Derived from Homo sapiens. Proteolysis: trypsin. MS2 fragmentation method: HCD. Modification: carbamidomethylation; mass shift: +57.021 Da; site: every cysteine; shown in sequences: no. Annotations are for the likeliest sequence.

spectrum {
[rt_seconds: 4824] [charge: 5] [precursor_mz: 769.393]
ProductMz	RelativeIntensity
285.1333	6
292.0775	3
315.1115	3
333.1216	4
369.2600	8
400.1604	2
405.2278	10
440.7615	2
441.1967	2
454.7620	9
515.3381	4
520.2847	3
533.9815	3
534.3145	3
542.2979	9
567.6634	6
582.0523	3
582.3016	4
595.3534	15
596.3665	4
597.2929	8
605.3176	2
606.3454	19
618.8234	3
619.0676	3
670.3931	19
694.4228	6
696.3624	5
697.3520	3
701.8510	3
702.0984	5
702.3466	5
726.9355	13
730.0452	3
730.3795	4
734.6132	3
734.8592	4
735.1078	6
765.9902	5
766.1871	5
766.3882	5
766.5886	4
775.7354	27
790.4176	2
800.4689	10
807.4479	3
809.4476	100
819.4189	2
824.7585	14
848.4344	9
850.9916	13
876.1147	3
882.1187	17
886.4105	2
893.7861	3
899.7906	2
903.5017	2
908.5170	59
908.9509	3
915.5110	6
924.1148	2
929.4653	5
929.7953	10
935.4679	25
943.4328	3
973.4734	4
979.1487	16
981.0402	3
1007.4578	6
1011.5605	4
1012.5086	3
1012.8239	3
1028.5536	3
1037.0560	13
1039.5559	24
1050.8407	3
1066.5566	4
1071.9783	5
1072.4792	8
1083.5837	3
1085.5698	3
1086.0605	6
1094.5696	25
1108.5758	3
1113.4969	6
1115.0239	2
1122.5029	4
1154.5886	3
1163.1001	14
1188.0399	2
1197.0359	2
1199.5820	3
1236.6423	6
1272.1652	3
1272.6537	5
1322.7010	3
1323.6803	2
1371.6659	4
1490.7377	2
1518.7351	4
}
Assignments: 285.13 is internal FH, 292.08 is internal MC, 315.11 is internal CTA-H2O, 333.12 is internal CTA, 369.26 is b3, 400.16 is internal FHD, 405.23 is b7^2, 441.20 is internal PEVD, 454.76 is b8^2, 515.34 is y4, 520.28 is b9^2, 533.98 is y12^3, 534.31 is y12^3 iso1, 542.30 is y8^2, 567.66 is y13^3, 595.35 is b5, 606.35 is y9^2, 670.39 is y10^2, 694.42 is b6, 726.94 is y11^2, 730.05 is y17^3, 730.38 is y17^3 iso1, 765.99 is prec-NH3^5, 766.19 is prec-NH3^5 iso1, 766.39 is prec-NH3^5 iso2, 766.59 is prec-NH3^5 iso3, 775.74 is y18^3, 790.42 is y6-NH3, 800.47 is y12^2, 807.45 is y6, 809.45 is b7, 824.76 is y19^3, 848.43 is y20^3, 850.99 is y13^2, 882.12 is y21^3, 903.50 is y7-NH3, 908.52 is b8, 915.51 is y14^2, 935.47 is y22^3, 979.15 is y23^3, 1007.46 is b17^2, 1011.56 is a9, 1012.82 is b25^3, 1037.06 is y16^2, 1039.56 is b9, 1066.56 is y8-NH3, 1071.98 is b18^2, 1072.48 is b18^2 iso1, 1083.58 is y8, 1085.57 is y17-H2O^2, 1086.06 is y17-NH3^2, 1094.57 is y17^2, 1113.50 is b19-H2O^2, 1122.50 is b19^2, 1154.59 is y18-NH3^2, 1163.10 is y18^2, 1199.58 is b10, 1236.64 is y19^2, 1371.67 is b12, 1490.74 is a13, 1518.74 is b13
ID: LVRPEVDVMCTAFHDNEETFLKKYLYEIARR
Certainty: 0.99
Molecular formula: C172H268N46O50S2 | Theoretical neutral mass: 3841.9284 Da | Bonds covered: 21 of 30 | From protein: Albumin (ALB, P02768) | Protein's organism: Homo sapiens | Order taken from the database: L1-R3, P4-E5, N16-E17, Y24-L25, Y26-E27, I28-R31